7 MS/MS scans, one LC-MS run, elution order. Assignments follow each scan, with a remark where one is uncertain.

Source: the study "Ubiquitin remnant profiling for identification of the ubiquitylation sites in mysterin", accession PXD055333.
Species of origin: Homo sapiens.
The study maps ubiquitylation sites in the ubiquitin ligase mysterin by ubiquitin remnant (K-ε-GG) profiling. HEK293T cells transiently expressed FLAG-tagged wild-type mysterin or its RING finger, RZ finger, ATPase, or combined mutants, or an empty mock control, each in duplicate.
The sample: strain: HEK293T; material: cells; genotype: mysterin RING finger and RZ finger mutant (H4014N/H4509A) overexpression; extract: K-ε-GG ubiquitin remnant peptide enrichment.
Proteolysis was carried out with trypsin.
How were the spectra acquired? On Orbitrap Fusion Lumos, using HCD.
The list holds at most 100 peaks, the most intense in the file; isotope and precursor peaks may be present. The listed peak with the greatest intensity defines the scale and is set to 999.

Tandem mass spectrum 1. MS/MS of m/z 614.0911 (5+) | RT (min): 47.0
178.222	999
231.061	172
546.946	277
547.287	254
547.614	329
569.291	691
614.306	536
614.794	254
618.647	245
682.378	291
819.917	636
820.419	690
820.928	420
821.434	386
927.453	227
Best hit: KPEDVLDDDDAGSAPLKSSGQHQN[+0.9840]DK[+114.0429]GK
Estimated confidence: 25%
Close rivals: KPEDVLDDDDAGSAPLKSSGQ[+0.9840]HQNDK[+114.0429]GK - 5%; KPEDVLDDDDAGSAPLKSSGQHQ[+0.9840]NDK[+114.0429]GK - 5%
Annotation for the first candidate: 819.917 -> y14²⁺, 546.946 -> y14³⁺, 618.647 -> y17³⁺, 569.291 -> b5, 682.378 -> b6, 927.453 -> b18²⁺, 231.061 -> internal-DD, 820.419 -> y14²⁺ iso1, 820.928 -> y14²⁺ iso2, 821.434 -> y14²⁺ iso3

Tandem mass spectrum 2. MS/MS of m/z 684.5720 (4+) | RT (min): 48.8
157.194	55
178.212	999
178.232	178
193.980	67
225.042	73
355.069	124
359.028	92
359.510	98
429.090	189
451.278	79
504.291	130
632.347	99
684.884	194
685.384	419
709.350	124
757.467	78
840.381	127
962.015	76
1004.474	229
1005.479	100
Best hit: HQGVMVGMGQK[+114.0429]DSYVGDEAQSK[+114.0429]R
Estimated confidence: 35%
Annotation: 504.291 -> y3, 632.347 -> y4, 1004.474 -> y8, 709.350 -> b7, 840.381 -> b8, 1005.479 -> y8 iso1

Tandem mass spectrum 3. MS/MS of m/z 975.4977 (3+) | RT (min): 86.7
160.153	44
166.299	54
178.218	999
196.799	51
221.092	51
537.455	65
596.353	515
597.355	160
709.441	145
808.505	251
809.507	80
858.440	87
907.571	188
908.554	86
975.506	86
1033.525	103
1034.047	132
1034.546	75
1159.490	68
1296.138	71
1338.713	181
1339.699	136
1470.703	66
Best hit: GYLGPEQLPDC[+57.0215]LK[+114.0429]GC[+57.0215]DVVVIPAGVPR isolated at M+1
Estimated confidence: 90%
PTMs: carbamidomethylation on C11, a diglycine remnant of ubiquitin on K13 and carbamidomethylation on C15 | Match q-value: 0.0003
Annotation: 596.353 -> y6, 709.441 -> y7, 808.505 -> y8, 907.571 -> y9, 1338.713 -> y13, 1033.525 -> y18²⁺, 221.092 -> b2, 858.440 -> b8, 597.355 -> y6 iso1, 809.507 -> y8 iso1

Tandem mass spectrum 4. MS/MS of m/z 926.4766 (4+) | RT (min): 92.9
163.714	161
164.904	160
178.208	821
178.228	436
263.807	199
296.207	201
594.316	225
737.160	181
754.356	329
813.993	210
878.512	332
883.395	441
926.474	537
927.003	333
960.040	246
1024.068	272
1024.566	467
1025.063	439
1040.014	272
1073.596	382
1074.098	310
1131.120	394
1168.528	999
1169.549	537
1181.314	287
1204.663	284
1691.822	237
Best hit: LNKPFLFDTKPLIVQYEVNFQN[+0.9840]GIEC[+57.0215]GGAYVK
Estimated confidence: 45%
Close rivals: LN[+0.9840]KPFLFDTKPLIVQYEVNFQNGIEC[+57.0215]GGAYVK - 20%; LNKPFLFDTKPLIVQ[+0.9840]YEVNFQNGIEC[+57.0215]GGAYVK - 20%
The doubt is over which residue is modified.
Annotation for the first candidate: 594.316 -> y6, 754.356 -> y7, 883.395 -> y8, 1168.528 -> y11, 1204.663 -> b10, 813.993 -> b14²⁺, 1024.068 -> b17²⁺, 1073.596 -> b18²⁺, 926.474 -> precursor⁴⁺, 1024.566 -> b17²⁺ iso1, 1025.063 -> b17²⁺ iso2, 1074.098 -> b18²⁺ iso1

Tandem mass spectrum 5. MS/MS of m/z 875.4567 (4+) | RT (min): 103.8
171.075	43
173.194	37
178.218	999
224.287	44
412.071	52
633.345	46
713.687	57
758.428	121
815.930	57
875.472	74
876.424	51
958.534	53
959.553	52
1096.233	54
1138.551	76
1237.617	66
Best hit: DVPLHALYDNVEK[+114.0429]LFPGFEIETVK[+114.0429]NNLR
Estimated confidence: 40%
Annotation: 758.428 -> y5, 958.534 -> y7, 815.930 -> y13²⁺, 633.345 -> b6, 1138.551 -> b10, 1237.617 -> b11

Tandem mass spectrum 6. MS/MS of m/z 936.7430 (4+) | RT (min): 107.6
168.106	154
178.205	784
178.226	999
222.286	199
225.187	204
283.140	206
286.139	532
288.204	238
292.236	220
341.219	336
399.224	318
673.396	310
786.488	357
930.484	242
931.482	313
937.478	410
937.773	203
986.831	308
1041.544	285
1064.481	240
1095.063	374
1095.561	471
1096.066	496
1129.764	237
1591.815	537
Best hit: DAVLLLFANK[+114.0429]QDLPNAMAISEMTDK[+114.0429]LGLQSLR
Estimated confidence: 35%
Annotation: 288.204 -> y2, 673.396 -> y6, 786.488 -> y7, 1591.815 -> y13, 1095.063 -> y19²⁺, 286.139 -> b3, 399.224 -> b4, 986.831 -> b25³⁺, 283.140 -> internal-PNA, 1095.561 -> y19²⁺ iso1, 1096.066 -> y19²⁺ iso2

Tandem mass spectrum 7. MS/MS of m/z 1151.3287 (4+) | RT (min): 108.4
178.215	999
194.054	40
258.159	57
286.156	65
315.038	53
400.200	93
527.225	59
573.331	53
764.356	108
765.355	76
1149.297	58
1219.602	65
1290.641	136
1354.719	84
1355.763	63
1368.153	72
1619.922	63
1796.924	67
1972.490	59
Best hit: WVNLPEESLLRPAYVVPWQDPWEPFYVAGGK[+114.0429]VPTFDER isolated at M+1
Estimated confidence: 60%
Annotation: 764.356 -> y6, 1219.602 -> y10, 1290.641 -> y11, 1796.924 -> y15, 1368.153 -> y22²⁺, 286.156 -> b2, 400.200 -> b3, 258.159 -> a2, 527.225 -> internal-PWQD, 765.355 -> y6 iso1